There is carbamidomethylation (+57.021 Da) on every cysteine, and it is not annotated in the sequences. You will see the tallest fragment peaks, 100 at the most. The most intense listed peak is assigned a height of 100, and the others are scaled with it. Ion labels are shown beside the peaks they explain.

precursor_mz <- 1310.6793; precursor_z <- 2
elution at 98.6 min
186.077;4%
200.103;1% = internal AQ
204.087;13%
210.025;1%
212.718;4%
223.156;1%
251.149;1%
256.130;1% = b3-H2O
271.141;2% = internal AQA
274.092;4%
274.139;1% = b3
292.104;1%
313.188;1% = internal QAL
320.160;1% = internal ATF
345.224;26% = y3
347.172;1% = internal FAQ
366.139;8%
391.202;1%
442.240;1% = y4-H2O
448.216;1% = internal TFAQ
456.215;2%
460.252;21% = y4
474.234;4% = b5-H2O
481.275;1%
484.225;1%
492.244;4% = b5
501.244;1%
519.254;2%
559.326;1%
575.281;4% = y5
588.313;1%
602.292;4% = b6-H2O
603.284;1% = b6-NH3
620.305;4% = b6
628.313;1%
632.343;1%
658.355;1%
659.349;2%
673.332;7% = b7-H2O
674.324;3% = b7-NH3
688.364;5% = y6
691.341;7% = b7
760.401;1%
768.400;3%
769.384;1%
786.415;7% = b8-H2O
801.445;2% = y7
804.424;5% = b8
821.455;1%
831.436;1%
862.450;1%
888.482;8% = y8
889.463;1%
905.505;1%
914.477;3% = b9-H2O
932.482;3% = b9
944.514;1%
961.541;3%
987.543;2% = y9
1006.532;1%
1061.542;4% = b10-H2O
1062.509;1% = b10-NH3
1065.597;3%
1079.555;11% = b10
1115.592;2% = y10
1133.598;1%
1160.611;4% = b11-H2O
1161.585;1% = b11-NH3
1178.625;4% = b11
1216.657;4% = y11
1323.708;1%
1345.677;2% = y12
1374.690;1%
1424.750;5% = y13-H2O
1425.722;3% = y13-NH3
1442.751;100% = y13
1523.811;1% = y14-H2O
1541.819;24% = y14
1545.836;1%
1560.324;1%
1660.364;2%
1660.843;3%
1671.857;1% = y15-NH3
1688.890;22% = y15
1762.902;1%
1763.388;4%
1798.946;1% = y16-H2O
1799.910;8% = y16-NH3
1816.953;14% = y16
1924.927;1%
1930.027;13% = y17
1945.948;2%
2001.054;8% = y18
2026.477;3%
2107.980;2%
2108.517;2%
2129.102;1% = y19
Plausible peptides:
1) TATFAQALQFVPETQVSLLDN(deam)GLR	99%
Chemical formula: C117H186N30O38
Calculated mass: 2619.3544 Da
Precursor mass error: -4.0 ppm
Organism: Homo sapiens
Observed mass: 2619.344 Da
Order taken from the database: T1-T3, F4-A5, G22-R24

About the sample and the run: Sampled organism(s): Homo sapiens. Sample details: material: lung tissue; clinical group: lung adenocarcinoma tumor; method: nanoLC-MS/MS, Q Exactive Plus, data-dependent, label-free. How were the ions fragmented? By HCD.